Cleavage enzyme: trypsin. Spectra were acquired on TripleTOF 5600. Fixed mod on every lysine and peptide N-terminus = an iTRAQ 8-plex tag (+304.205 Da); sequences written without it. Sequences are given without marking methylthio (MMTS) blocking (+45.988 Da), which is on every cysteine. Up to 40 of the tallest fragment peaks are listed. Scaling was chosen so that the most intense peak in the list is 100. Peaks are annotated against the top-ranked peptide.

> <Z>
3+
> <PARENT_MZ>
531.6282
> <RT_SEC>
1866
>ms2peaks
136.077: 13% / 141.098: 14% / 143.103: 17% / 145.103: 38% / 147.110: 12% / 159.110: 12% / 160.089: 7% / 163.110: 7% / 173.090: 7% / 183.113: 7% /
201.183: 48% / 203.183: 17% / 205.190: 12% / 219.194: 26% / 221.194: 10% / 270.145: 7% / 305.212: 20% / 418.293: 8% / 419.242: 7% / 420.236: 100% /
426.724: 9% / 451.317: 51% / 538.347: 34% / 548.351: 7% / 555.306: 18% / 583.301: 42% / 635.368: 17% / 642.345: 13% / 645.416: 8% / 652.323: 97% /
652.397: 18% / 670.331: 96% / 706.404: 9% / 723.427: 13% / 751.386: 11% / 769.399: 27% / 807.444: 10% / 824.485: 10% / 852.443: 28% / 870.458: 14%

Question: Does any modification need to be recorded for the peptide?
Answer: Negative.

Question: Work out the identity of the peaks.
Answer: y1 451.317 | y2 538.347 | y3 652.397 | y4 723.427 | y5 824.485 | b1 420.236 | b2 583.301 | b3 670.331 | b4 769.399 | b5 870.458 | y3-NH3 635.368 | y4-NH3 706.404 | y5-NH3 807.444 | b3-H2O 652.323 | b4-H2O 751.386 | b5-H2O 852.443 | a2 555.306 | a3 642.345 | internal TA 173.090 | immonium Y 136.077 | intact tag 305.212

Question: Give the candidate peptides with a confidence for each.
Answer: DYSVTANSK
Confidence: 0.99

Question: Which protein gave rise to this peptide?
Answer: L-lactate dehydrogenase B chain (LDHB, P07195), residues 83 to 91.

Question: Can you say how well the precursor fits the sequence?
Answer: Calc. m/z 531.6295, error -2.5 ppm.

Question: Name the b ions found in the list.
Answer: b1, b2, b3, b4 and b5.

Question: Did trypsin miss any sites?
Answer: Zero missed sites.